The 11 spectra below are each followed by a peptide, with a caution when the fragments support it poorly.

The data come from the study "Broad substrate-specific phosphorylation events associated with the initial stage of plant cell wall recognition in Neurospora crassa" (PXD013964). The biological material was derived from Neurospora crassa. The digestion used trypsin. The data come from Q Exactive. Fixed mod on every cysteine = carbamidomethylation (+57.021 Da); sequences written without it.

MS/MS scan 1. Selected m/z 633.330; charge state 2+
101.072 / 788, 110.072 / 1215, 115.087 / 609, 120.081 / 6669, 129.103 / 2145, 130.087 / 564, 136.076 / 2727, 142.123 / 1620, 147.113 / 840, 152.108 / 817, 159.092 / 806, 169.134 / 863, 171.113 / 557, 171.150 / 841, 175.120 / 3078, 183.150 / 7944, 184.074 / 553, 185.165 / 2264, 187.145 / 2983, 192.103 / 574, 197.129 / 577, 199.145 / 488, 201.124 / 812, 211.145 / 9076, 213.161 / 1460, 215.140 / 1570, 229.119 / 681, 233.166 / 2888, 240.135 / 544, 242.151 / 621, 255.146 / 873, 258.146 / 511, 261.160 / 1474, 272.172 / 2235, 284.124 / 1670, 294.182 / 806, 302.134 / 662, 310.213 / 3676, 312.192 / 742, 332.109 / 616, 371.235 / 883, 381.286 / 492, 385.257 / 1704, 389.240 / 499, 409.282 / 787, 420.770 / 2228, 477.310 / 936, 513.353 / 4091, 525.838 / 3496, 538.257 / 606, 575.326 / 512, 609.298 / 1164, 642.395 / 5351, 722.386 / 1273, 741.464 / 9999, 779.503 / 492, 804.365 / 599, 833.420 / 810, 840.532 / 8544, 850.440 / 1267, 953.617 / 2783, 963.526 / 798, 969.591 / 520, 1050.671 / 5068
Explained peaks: {"imm Q": 101.072, "imm F": 120.081, "y(1)": 175.120, "b(3)-H2O": 284.124, "b(3)": 302.134, "y(4)": 538.257, "y(10)^2": 575.326, "y(5)": 609.298, "y(6)": 722.386, "y(7)-NH3": 833.420, "y(7)": 850.440, "y(8)": 963.526}
Candidates:
- DSVLQLASFER with an M+1 precursor [good, 90%]
Bond coverage: 7 of 10; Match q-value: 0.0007; Taxon: Neurospora crassa

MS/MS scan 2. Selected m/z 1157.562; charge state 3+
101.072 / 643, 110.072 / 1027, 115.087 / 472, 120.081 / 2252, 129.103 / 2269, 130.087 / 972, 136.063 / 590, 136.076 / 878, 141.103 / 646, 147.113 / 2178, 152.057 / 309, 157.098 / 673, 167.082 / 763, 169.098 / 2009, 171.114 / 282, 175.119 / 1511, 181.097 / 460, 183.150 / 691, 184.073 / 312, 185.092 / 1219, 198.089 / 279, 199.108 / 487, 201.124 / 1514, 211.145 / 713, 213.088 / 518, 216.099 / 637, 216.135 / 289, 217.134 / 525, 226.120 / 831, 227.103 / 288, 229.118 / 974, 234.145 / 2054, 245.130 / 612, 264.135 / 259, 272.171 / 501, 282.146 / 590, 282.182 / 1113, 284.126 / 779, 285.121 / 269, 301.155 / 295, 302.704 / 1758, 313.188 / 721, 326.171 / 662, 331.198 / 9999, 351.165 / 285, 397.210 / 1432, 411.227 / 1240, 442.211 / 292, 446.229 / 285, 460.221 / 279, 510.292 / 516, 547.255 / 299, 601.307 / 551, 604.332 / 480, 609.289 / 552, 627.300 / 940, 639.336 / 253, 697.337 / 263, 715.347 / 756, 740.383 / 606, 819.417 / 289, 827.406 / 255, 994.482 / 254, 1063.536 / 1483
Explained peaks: {"imm Q": 101.072, "imm F": 120.081, "y(1)-H2O": 129.103, "y(1)-NH3": 130.087, "int PA-CO": 141.103, "y(1)": 147.113, "y(3)-H2O^2": 157.098, "int PS-H2O": 167.082, "int PA": 169.098, "int LG": 171.114, "int PT-H2O": 181.097, "int LP-CO": 183.150, "int PS": 185.092, "int SQ-H2O": 198.089, "int PT": 199.108, "a(2)": 201.124, "int LP": 211.145, "int SQ": 216.099, "y(2)-H2O": 216.135, "int PF-CO": 217.134, "b(2)": 229.118, "y(2)": 234.145, "int PF": 245.130, "int LPA": 282.182, "y(3)-H2O": 313.188, "b(3)": 326.171, "y(3)": 331.198, "b(4)": 397.210, "int PALE": 411.227, "int PFSQ": 460.221, "b(5)": 510.292, "int PFSQS": 547.255, "y(6)": 604.332, "int PALETD": 627.300, "b(6)": 639.336, "b(7)": 740.383, "y(8)": 819.417, "y(10)": 1063.536}
Candidates:
- DLPALETDLGSGAIDSSALIS[Phospho]PTTPFSQSSVPSK with an M+2 precursor [tentative, 45%]
- DLPALETDLGSGAIDSSALISPTT[Phospho]PFSQSSVPSK with an M+2 precursor [speculative, 35%]
- DLPALETDLGSGAIDSSALISPT[Phospho]TPFSQSSVPSK with an M+2 precursor [speculative, 5%]
- something unlisted [speculative, 15%]
Taxon: Neurospora crassa

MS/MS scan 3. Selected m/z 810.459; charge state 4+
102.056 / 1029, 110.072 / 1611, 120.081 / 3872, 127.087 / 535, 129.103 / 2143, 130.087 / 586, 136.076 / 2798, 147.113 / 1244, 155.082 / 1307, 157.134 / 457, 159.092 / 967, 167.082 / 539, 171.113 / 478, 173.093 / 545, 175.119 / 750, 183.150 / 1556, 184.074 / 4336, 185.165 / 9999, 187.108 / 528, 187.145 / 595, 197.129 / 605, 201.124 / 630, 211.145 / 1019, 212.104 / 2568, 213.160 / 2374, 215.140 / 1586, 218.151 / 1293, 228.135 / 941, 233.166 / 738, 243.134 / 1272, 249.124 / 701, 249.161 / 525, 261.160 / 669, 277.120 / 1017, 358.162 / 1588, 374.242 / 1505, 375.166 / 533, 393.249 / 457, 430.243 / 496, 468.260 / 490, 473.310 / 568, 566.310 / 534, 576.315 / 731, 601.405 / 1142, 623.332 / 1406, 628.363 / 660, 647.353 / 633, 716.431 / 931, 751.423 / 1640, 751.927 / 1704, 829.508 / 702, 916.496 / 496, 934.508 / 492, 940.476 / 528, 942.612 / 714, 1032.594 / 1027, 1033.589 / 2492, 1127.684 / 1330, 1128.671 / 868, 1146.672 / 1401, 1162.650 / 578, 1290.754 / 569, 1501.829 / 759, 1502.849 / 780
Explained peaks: {"imm E": 102.056, "imm H": 110.072, "imm F": 120.081, "int GP-CO": 127.087, "y(1)-H2O": 129.103, "y(1)-NH3": 130.087, "imm Y": 136.076, "y(1)": 147.113, "int GP": 155.082, "int IG": 171.113, "int PI-CO": 183.150, "a(2)": 185.165, "int LT-CO": 187.145, "int LT-H2O": 197.129, "y(2)-NH3": 201.124, "int PI": 211.145, "int PN": 212.104, "b(2)": 213.160, "int LT": 215.140, "y(2)": 218.151, "int GVA": 228.135, "int LF-CO": 233.166, "int FE-CO": 249.124, "int LF": 261.160, "int FE": 277.120, "y(4)": 374.242, "int PNY": 375.166, "y(5)": 473.310, "int PIAFH": 566.310, "y(6)": 601.405, "y(7)": 716.431, "y(14)^2": 751.423, "y(14)^2+i": 751.927, "y(8)": 829.508, "y(9)": 942.612, "y(11)": 1127.684, "b(11)-H2O": 1128.671, "b(11)": 1146.672, "y(12)": 1290.754, "y(14)": 1501.829}
Candidates:
- VIGPIAFHPLTVLFETPNYGQLLDKVGVAK with an M+2 precursor [good, 90%]
Bond coverage: 13 of 29; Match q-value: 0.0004; Taxon: Neurospora crassa

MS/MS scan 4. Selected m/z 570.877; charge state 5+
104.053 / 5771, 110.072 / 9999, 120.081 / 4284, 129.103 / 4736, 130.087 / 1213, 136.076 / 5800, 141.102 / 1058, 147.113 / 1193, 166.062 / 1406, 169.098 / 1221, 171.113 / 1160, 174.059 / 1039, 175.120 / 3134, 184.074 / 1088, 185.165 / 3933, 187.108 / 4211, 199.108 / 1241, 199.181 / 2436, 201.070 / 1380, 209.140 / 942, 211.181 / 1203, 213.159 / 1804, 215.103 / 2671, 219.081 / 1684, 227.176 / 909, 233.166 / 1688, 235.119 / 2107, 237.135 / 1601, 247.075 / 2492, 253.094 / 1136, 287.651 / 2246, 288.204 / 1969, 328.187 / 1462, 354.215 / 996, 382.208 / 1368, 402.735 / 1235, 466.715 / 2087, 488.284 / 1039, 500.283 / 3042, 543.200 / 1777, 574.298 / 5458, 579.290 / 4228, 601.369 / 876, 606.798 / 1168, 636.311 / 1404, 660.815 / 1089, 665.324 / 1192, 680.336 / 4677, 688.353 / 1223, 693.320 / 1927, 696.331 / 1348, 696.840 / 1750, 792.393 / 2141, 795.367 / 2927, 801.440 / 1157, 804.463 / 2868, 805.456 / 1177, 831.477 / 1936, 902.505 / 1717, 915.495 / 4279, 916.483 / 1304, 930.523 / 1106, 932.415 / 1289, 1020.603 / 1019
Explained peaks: {"imm M": 104.053, "imm H": 110.072, "imm F": 120.081, "imm Y": 136.076, "y(1)": 175.120, "a(2)": 219.081, "b(2)": 247.075, "int DVL": 328.187, "y(8)^2": 466.715, "y(5)": 579.290, "int PHHVGH": 665.324, "y(6)": 680.336, "y(7)": 795.367, "y(8)": 932.415}
Candidates:
- MDVLFPHHVGHYVGLDVHDTPGYSR with an M+2 precursor [good, 90%]
Bond coverage: 6 of 24; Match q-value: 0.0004; Taxon: Neurospora crassa

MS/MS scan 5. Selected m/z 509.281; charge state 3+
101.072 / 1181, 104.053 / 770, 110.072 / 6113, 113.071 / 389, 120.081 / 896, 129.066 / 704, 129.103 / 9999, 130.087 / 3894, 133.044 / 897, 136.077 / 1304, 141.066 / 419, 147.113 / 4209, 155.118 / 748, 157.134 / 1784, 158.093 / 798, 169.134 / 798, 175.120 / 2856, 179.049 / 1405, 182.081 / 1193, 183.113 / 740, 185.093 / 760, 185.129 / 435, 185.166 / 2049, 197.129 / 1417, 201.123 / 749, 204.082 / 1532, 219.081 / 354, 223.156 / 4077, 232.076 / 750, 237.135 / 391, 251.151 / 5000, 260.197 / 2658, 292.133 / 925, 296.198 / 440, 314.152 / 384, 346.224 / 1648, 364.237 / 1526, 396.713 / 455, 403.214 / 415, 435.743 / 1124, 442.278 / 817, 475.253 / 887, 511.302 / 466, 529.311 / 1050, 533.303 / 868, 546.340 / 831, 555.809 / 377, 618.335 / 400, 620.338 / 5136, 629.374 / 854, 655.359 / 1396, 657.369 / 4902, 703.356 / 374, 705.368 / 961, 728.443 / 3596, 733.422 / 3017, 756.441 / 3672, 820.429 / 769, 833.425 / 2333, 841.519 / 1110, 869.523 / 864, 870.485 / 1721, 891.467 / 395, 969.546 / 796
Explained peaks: {"imm H": 110.072, "a(1)": 133.044, "y(1)-NH3": 158.093, "y(1)": 175.120, "a(2)": 204.082, "b(2)": 232.076, "int PVV": 296.198, "b(7)^2": 396.713, "y(8)^2": 435.743, "y(5)": 533.303, "int PVVHL": 546.340, "y(6)": 620.338, "b(6)": 655.359, "y(7)": 733.422, "y(8)": 870.485, "y(9)": 969.546}
Candidates:
- CAKPVVHLSATSVR with an M+1 precursor [firm, 99%]
Bond coverage: 7 of 13; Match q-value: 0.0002; Taxon: Neurospora crassa

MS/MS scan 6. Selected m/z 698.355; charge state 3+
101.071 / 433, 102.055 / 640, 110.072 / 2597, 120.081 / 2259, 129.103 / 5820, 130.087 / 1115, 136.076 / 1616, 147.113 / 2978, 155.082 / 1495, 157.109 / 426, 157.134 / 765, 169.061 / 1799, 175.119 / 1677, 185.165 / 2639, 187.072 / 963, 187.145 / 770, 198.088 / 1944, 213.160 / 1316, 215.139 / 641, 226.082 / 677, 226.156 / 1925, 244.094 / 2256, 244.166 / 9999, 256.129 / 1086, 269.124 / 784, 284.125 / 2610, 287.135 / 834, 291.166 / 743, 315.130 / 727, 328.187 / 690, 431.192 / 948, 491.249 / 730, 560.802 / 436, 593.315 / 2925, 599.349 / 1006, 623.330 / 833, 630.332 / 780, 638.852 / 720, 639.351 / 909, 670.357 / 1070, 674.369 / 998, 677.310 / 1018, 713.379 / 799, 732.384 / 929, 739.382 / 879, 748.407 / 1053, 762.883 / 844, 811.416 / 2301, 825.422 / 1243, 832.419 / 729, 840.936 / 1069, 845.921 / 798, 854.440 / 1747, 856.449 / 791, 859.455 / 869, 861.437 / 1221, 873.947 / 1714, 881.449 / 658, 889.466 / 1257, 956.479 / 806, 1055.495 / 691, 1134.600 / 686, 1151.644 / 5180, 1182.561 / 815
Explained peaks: {"imm E": 102.055, "y(1)-H2O": 129.103, "y(1)-NH3": 130.087, "y(1)": 147.113, "b(3)-H2O^2": 175.119, "y(3)": 291.166, "y(5)": 491.249, "y(7)": 677.310, "y(9)": 861.437, "b(10)-H2O": 956.479}
Candidates:
- RPLSTASSSSVSAALADAEGSK with an M+1 precursor [tentative, 60%]
- something unlisted [tentative, 40%]

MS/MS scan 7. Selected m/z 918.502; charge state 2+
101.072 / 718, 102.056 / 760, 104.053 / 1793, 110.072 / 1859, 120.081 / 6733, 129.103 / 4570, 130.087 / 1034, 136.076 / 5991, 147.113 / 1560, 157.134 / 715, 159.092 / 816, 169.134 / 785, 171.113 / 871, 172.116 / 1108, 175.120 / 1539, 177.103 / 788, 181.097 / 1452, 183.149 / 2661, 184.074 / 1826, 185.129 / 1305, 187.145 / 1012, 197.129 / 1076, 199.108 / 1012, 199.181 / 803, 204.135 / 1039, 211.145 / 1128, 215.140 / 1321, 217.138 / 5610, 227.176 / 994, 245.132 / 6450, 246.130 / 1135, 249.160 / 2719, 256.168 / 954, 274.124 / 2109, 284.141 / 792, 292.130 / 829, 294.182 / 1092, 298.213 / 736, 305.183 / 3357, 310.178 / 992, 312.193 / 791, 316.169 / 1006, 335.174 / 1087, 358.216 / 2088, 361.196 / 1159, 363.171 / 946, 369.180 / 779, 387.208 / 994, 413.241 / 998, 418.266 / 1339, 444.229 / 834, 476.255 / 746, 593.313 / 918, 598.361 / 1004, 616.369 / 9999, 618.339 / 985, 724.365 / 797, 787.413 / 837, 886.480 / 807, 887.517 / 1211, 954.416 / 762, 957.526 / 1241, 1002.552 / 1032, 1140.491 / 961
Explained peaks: {"imm M": 104.053, "y(1)-H2O": 129.103, "y(1)-NH3": 130.087, "imm Y": 136.076, "y(1)": 147.113, "int IA-CO": 157.134, "int PT-CO": 171.113, "int PT-H2O": 181.097, "int IP-CO": 183.149, "int IA": 185.129, "int TI-CO": 187.145, "int TI-H2O": 197.129, "int PT": 199.108, "int LI-CO": 199.181, "y(2)": 204.135, "int IP": 211.145, "int TI": 215.140, "a(2)": 217.138, "int LI": 227.176, "b(2)": 245.132, "int IAA": 256.168, "int AGY": 292.130, "int TIP-H2O": 294.182, "int LIA": 298.213, "y(3)": 305.183, "int TIP": 312.193, "b(3)": 358.216, "int TIPT": 413.241, "y(4)": 418.266, "y(6)-H2O": 598.361, "y(6)": 616.369, "y(9)": 887.517, "y(10)": 1002.552}
Candidates:
- MLIAAGYIDGTIPTITGK with an M+1 precursor [firm, 99%]
Bond coverage: 9 of 17; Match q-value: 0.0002; Taxon: Neurospora crassa

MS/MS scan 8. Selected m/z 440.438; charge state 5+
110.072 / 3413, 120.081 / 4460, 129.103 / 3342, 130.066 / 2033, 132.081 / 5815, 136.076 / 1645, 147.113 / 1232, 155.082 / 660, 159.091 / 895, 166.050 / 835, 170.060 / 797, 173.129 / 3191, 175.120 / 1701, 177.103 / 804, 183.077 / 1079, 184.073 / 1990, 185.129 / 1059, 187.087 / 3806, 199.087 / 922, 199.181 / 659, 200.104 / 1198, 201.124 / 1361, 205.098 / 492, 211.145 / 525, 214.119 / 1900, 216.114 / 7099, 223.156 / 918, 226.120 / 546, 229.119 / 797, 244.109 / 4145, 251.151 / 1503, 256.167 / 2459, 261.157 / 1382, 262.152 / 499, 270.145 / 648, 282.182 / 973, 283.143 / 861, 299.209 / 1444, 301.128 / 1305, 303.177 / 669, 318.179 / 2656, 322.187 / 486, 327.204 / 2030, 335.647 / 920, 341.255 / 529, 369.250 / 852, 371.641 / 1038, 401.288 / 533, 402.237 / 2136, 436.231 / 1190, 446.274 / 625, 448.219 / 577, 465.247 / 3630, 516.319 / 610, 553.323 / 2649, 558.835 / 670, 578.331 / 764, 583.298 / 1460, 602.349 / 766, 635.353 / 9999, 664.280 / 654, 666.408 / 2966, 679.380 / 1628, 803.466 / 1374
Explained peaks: {"imm H": 110.072, "y(1)": 175.120, "b(2)-NH3": 183.077, "b(2)": 200.104, "y(2)": 303.177, "y(6)^2": 402.237, "y(4)": 553.323, "y(9)^2": 558.835, "y(10)^2": 602.349, "y(5)": 666.408, "y(6)": 803.466}
Candidates:
- AQAGQHGGSSLSSLLHILHQR with an M+1 precursor [good, 90%]
Bond coverage: 8 of 20; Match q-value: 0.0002; Taxon: Neurospora crassa

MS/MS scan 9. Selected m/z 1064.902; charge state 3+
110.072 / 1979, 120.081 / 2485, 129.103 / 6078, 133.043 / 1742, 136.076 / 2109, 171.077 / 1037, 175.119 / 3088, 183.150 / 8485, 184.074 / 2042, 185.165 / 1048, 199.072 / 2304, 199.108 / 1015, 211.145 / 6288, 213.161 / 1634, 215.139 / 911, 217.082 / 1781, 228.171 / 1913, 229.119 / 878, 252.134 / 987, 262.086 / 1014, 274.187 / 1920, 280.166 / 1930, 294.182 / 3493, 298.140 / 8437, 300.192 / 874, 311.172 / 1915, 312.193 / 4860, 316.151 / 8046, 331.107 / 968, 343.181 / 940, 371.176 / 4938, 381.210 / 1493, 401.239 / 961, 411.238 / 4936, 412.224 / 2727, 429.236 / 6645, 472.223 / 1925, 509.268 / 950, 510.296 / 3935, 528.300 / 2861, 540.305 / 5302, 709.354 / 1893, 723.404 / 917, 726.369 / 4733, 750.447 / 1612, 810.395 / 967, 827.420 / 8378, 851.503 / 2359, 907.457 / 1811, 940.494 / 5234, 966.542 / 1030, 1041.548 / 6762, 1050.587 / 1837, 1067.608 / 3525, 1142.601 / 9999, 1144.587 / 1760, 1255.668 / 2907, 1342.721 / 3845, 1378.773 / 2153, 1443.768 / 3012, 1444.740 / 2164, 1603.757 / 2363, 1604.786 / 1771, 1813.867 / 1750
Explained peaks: {"imm H": 110.072, "imm C(cam)": 133.043, "y(1)": 175.119, "int PI-CO": 183.150, "int VL-CO": 185.165, "b(2)-H2O": 199.072, "int TP": 199.108, "int PI": 211.145, "int VL": 213.161, "int IT": 215.139, "b(2)": 217.082, "int VK": 228.171, "int CT": 262.086, "y(2)": 274.187, "int TPI-H2O": 294.182, "b(3)-H2O": 298.140, "int SVL": 300.192, "int PVN": 311.172, "int TPI": 312.193, "b(3)": 316.151, "int PLC": 371.176, "a(4)": 401.239, "b(4)": 429.236, "int TPLC": 472.223, "int PVNTP": 509.268, "b(5)-H2O": 510.296, "b(5)": 528.300, "y(5)-NH3": 709.354, "y(5)": 726.369, "y(6)-NH3": 810.395, "y(6)": 827.420, "y(15)^2": 907.457, "y(7)": 940.494, "y(8)": 1041.548, "b(10)-NH3": 1050.587, "b(10)": 1067.608, "y(9)": 1142.601, "y(10)": 1255.668, "y(11)": 1342.721, "b(13)": 1378.773, "y(12)": 1443.768}
Candidates:
- ESVLVKPVNTPITPLCTSLTTLTWEHVR with an M+1 precursor [good, 95%]
Bond coverage: 16 of 27; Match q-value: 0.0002; Taxon: Neurospora crassa

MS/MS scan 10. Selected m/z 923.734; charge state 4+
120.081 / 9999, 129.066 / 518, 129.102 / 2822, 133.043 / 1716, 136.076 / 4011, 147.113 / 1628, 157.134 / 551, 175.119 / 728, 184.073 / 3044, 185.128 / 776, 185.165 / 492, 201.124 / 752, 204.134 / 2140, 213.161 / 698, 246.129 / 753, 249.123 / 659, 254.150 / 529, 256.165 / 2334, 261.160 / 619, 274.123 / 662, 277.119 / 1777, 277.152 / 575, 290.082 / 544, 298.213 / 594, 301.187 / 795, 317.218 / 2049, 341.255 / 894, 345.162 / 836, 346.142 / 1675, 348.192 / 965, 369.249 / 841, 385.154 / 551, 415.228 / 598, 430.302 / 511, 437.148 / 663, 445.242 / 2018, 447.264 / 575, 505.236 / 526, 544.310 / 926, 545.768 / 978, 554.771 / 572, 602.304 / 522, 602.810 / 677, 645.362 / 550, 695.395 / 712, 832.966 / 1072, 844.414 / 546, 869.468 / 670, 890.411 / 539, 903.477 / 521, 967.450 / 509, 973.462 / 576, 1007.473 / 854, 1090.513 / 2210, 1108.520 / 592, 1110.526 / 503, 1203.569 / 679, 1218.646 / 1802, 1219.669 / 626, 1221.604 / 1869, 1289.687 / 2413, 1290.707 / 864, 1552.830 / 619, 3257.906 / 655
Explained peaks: {"imm F": 120.081, "int GA": 129.066, "y(1)-H2O": 129.102, "imm C(cam)": 133.043, "imm Y": 136.076, "y(1)": 147.113, "int IA-CO": 157.134, "int IA": 185.128, "y(2)": 204.134, "int TF": 249.123, "int AIA": 256.165, "int LF": 261.160, "int CI": 274.123, "int FE": 277.119, "int IY": 277.152, "int IAI": 298.213, "y(3)": 317.218, "int TFV": 348.192, "int IAIA": 369.249, "y(4)": 430.302, "int FEC": 437.148, "b(4)": 445.242, "b(5)": 544.310, "y(12)^2": 645.362, "y(15)^2": 832.966, "b(9)": 844.414, "b(10)": 1007.473, "b(11)-H2O": 1090.513, "b(11)": 1108.520, "y(11)": 1218.646, "b(12)": 1221.604, "y(12)": 1289.687}
Candidates:
- VPTFVGADGYTLFECIAIAIYVASQNEKTTLLGK with an M+2 precursor [good, 90%]
Bond coverage: 13 of 33; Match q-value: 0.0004; Taxon: Neurospora crassa

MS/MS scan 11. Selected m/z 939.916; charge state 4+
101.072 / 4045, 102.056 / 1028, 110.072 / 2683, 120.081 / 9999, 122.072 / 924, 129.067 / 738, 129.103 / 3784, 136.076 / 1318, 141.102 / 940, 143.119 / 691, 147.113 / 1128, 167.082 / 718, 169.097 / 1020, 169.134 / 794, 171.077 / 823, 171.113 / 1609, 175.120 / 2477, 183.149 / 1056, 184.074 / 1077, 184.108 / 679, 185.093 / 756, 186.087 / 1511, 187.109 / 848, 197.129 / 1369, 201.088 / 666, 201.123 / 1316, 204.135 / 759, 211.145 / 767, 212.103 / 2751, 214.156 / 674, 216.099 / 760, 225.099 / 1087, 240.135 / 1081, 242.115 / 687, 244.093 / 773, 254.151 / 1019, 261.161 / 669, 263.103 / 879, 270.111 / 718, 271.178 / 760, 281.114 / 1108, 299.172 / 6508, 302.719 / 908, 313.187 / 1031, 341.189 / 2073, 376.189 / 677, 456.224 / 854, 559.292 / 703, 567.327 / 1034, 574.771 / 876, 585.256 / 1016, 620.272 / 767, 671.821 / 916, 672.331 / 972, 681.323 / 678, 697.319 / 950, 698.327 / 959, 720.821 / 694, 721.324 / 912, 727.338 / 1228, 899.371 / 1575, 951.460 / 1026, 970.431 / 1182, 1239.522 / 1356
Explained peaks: {"imm Q": 101.072, "imm E": 102.056, "imm H": 110.072, "imm F": 120.081, "int AG": 129.067, "y(1)-H2O": 129.103, "a(2)": 143.119, "y(1)": 147.113, "b(2)": 171.113, "int GQ": 186.087, "y(2)-NH3": 187.109, "int EA": 201.088, "y(2)": 204.135, "int GPG": 212.103, "int NE-CO": 216.099, "int PGS": 242.115, "int NE": 244.093, "int IF": 261.161, "int FD": 263.103, "a(3)": 271.178, "b(3)": 299.172, "y(3)": 341.189, "int IFD": 376.189, "y(4)": 456.224, "y(5)": 585.256, "y(13)-H3PO4^2": 620.272, "y(7)": 727.338, "y(9)": 899.371, "y(10)": 970.431, "y(13)-H3PO4": 1239.522}
Candidates:
- LGQIFDLDFNEKGPGSNEADSALAS[Phospho]EAGDAAEDHGK with an M+1 precursor [good, 85%]
- something unlisted [speculative, 15%]
Bond coverage: 10 of 35; Taxon: Neurospora crassa